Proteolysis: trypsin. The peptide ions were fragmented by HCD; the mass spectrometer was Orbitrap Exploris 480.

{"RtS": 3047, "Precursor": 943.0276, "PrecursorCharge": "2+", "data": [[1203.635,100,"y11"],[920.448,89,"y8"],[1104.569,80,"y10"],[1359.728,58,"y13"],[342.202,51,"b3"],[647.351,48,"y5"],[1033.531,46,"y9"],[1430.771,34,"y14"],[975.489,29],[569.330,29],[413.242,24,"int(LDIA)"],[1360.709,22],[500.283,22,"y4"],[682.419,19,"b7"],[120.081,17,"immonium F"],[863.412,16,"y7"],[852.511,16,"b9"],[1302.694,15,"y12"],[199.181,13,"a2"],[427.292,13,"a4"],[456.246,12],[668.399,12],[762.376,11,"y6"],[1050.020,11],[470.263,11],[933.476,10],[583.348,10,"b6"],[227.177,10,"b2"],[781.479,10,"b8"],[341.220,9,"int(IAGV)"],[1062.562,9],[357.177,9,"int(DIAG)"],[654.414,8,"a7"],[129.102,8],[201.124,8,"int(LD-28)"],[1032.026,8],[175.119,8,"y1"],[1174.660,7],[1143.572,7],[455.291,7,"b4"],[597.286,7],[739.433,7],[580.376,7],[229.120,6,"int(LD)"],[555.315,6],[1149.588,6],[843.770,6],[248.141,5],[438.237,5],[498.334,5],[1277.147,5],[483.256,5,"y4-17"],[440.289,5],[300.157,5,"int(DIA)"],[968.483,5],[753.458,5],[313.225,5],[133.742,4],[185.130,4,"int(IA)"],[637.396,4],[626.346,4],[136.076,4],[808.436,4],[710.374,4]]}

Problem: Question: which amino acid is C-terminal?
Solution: Arginine, i.e. R.

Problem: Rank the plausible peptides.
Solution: LLDIAGVVALGTDFPVER
Estimated confidence: 99%
Other candidates: none

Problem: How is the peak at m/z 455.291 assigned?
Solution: m/z 455.291 corresponds to b4, i.e. the first 4 residues (LLDI), charge 1+.